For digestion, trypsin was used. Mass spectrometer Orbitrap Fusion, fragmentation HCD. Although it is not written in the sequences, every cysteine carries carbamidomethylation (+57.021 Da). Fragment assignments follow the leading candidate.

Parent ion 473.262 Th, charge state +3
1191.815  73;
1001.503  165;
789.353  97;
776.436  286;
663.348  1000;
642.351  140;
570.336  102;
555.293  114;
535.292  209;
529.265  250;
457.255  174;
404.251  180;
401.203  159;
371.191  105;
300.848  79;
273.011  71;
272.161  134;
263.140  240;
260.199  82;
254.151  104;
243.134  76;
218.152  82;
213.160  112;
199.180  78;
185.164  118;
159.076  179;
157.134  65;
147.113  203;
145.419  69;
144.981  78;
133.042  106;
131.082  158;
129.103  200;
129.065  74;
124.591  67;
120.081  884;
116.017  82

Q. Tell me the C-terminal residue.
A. K = lysine.

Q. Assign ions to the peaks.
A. [(147.113, "y(1) +K"), (260.199, "y(2) +L"), (404.251, "y(4) +GS"), (535.292, "y(5) +M"), (663.348, "y(7) +GA"), (776.436, "y(8) +L"), (159.076, "b(2) +SA"), (272.161, "b(3) +L"), (401.203, "b(4) +E"), (529.265, "b(5) +Q"), (642.351, "b(6) +L"), (129.103, "y(1)-H2O"), (254.151, "b(3)-H2O"), (131.082, "a(2)"), (129.065, "internal GA"), (243.134, "internal LE"), (371.191, "internal LEQ")]

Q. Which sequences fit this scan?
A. {"SALEQLLGAMGSLK": "99%"}

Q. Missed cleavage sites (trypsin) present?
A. Zero missed sites.

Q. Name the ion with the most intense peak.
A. That peak, m/z 663.348, is y(7): the last 7 residues (GAMGSLK), charge 1+.